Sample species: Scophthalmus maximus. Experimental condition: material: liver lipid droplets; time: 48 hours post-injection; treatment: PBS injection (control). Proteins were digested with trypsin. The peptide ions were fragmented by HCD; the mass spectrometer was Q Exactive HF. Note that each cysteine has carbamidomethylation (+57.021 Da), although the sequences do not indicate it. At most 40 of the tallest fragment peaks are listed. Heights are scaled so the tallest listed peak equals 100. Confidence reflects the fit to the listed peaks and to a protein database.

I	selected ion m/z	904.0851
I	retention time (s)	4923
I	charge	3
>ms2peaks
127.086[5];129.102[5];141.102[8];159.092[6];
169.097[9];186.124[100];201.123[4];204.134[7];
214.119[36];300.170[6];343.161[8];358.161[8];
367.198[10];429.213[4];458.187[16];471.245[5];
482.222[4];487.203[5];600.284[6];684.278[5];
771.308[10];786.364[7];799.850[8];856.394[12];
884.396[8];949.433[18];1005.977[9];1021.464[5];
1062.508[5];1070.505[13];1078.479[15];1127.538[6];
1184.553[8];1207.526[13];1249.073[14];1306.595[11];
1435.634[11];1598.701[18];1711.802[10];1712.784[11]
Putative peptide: NVEDIELWLYEVEGHLSSDDYGK 99%
Modifications: none
Precursor mass error: -4.1 ppm
Matched intensity: 86%
Backbone bonds with an ion: 19 of 22
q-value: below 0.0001
Observed mass: 2709.233 Da
Order taken from the database: N1-V2, S18-D19, G22-K23
Identified fragments: 129.102 (y1-H2O), 159.092 (imm W), 186.124 (a2), 201.123 (int. LS), 204.134 (y2), 214.119 (b2), 300.170 (int. LW), 343.161 (b3), 358.161 (int. EDI), 367.198 (y3), 429.213 (int. ELW), 458.187 (b4), 471.245 (int. DIEL), 482.222 (y4), 487.203 (int. EDIE), 684.278 (y6), 771.308 (y7), 799.850 (y14++), 856.394 (y15++), 884.396 (y8), 949.433 (y16++), 1005.977 (y17++), 1021.464 (y9), 1070.505 (y18++), 1078.479 (y10), 1184.553 (y20++), 1207.526 (y11), 1249.073 (y21++), 1306.595 (y12), 1435.634 (y13), 1598.701 (y14)